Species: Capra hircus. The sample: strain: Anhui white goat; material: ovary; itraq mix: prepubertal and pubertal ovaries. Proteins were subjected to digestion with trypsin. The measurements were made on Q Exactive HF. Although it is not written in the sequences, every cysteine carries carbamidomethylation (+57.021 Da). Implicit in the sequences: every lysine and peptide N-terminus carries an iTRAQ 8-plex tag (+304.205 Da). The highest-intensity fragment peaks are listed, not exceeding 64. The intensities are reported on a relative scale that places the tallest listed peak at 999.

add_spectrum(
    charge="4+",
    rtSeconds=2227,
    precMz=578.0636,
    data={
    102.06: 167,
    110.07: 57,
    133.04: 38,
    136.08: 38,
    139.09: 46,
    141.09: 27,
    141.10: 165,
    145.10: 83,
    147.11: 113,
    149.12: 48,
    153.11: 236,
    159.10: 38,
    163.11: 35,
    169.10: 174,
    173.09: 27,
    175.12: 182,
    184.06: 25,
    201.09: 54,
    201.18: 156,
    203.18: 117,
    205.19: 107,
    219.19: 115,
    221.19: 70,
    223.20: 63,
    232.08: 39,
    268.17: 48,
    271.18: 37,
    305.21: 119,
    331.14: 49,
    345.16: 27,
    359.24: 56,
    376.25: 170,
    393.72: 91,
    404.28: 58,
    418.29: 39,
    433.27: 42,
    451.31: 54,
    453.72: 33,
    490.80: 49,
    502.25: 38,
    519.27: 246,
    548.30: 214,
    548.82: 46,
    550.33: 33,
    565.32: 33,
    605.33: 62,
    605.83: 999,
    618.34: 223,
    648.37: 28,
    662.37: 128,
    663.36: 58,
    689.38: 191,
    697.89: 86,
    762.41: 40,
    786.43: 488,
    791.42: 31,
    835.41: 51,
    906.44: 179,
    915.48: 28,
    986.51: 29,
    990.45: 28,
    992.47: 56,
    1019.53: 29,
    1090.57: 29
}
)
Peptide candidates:
1. AGDKDDIAEPAVCALR, near certain, 99%
Modified residues: only the fixed ones; Monoisotopic mass: 2308.2307 Da; Error: -2.3 ppm; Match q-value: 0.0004; Protein's organism: Capra hircus
Peaks accounted for: y1 (175.12), y3 (359.24), y4 (519.27), y5 (618.34), y6 (689.38), y7 (786.43), y7²⁺ (393.72), y8 (915.48), y9 (986.51), b1 (376.25), b2 (433.27), b3 (548.30), b4²⁺ (490.80), b6²⁺ (605.83), b7²⁺ (662.37), b8²⁺ (697.89), b9²⁺ (762.41), y2-NH3 (271.18), y4-NH3 (502.25), int(PA-CO) (141.10), int(PA) (169.10), int(AE-CO) (173.09), int(AE) (201.09), int(CA) (232.08), int(PAV) (268.17), int(AVC) (331.14), int(CAL) (345.16), int(DKD) (663.36), immonium E (102.06), immonium C(cam) (133.04)